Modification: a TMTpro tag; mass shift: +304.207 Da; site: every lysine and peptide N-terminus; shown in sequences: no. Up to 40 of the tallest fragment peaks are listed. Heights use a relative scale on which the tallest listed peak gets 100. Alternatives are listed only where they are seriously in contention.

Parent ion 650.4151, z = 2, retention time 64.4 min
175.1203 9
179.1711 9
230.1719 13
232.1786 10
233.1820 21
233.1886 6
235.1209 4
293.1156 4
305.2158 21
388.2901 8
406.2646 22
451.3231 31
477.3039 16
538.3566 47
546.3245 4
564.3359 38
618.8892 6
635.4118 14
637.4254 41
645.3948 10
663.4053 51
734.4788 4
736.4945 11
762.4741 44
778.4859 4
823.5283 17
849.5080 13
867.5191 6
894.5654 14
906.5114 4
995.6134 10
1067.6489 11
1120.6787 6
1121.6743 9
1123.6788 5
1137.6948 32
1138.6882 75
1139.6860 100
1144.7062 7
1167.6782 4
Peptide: TASVVSK
Conf.: 99%
Other possibilities: none
Modifications: only the fixed ones
Chemical formula: C45[13C]14H104N10[15N]4O17
Protein match: Interferon-stimulated 20 kDa exonuclease-like 2 (Isg20l2, Q3U1G5)
Residues: 109-115
Observed mass: 1298.816 Da
Order taken from the database: none
Peak annotations:
ion	m/z
b4	663.4053
y2	538.3566
b5	762.4741
y3	637.4254
b3	564.3359
y1	451.3231
b1	406.2646
cleaved tag	305.2158
y5	823.5283
b2	477.3039
a4	635.4118
y6	894.5654
b6	849.5080
y4	736.4945
b4-18	645.3948
a5	734.4788
b3-18	546.3245

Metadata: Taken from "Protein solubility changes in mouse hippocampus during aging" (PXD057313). The biological material was derived from Mus musculus. Recorded for this sample: run type: fraction series; material: hippocampus; fraction: 1. Proteolysis was carried out with trypsin. Instrument used: Orbitrap Exploris 480. Fragmentation used: HCD.